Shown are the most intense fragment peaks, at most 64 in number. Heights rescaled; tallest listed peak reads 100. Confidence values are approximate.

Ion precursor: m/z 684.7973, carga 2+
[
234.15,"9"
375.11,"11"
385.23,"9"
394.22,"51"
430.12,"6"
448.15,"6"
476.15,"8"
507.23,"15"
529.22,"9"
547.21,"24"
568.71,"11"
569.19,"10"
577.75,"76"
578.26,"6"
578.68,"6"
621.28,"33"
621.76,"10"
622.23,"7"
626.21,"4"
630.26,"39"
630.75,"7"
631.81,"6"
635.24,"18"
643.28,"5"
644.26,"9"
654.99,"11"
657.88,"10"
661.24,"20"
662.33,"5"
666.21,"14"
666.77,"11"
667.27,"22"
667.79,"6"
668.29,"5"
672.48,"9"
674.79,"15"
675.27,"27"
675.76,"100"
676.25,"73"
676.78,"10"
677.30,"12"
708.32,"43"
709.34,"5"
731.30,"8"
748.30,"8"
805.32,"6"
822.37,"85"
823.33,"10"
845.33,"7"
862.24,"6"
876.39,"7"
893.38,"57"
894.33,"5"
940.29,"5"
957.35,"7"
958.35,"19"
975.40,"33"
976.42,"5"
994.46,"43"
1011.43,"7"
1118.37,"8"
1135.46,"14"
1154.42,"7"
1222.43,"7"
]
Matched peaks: 234.15 [y2 +SK]; 394.22 [y3 +C[Carbamidomethyl]]; 507.23 [y4 +I]; 621.28 [y5 +N]; 708.32 [y6 +S]; 822.37 [y7 +N]; 893.38 [y8 +A]; 994.46 [y9 +T]; 1154.42 [y10 +C[Carbamidomethyl]]; 577.75 [y10^2+]; 635.24 [y11^2+ +D]; 375.11 [b3 +VDC[Carbamidomethyl]]; 476.15 [b4 +T]; 547.21 [b5 +A]; 661.24 [b6 +N]; 748.30 [b7 +S]; 862.24 [b8 +N]; 975.40 [b9 +I]; 1135.46 [b10 +C[Carbamidomethyl]]; 1222.43 [b11 +S]; 805.32 [y7-NH3]; 876.39 [y8-NH3]; 568.71 [y10-H2O^2+]; 626.21 [y11-H2O^2+]; 529.22 [b5-H2O]; 643.28 [b6-H2O]; 644.26 [b6-NH3]; 731.30 [b7-NH3]; 845.33 [b8-NH3]; 957.35 [b9-H2O]; 958.35 [b9-NH3]; 1118.37 [b10-NH3]; 448.15 [a4]; 675.76 [prec-H2O^2+]; 662.33 [b6 M+1]; 709.34 [y6 M+1]; 823.33 [y7 M+1]; 894.33 [y8 M+1]
Suggested sequence: VDC[Carbamidomethyl]TANSNIC[Carbamidomethyl]SK (99%)
Elemental formula: C52H89N17O22S2
Theoretical neutral mass: 1367.5810 Da
Precursor mass error: -0.7 ppm
Neutral mass: 1367.580 Da

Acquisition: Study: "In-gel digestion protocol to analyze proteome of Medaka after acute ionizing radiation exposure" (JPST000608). Enzyme used for proteolysis: trypsin. Fragment masses are of low resolution, good to about 0.5 m/z.